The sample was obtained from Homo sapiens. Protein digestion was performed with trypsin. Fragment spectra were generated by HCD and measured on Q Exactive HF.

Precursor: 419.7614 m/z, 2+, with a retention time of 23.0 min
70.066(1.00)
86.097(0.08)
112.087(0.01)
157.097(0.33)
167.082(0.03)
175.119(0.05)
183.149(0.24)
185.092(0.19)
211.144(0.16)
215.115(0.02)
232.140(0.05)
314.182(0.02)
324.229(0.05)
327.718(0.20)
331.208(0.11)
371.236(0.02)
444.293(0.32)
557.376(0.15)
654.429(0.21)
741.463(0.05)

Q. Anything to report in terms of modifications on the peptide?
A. Modifications to report: none.

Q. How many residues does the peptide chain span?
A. The peptide has 8 residues.

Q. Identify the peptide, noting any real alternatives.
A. PSPLLVGR - 90%

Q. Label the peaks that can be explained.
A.
mz,ion
70.066,imm(P)
86.097,imm(L/I)
112.087,imm(R-NH3)
157.097,a2
167.082,b2-H2O
175.119,y1
183.149,internal PL-CO
185.092,b2
211.144,internal PL
215.115,y2-NH3
232.140,y2
314.182,y3-NH3
324.229,internal PLL
327.718,y6 2+
331.208,y3
371.236,y7 2+
444.293,y4
557.376,y5
654.429,y6
741.463,y7

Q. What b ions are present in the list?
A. b2.

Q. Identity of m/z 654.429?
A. The signal at m/z 654.429 is annotated y6: the last 6 residues (PLLVGR), charge 1+.

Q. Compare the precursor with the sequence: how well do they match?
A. Against the calculated m/z of 419.7609, the error is +1.2 ppm.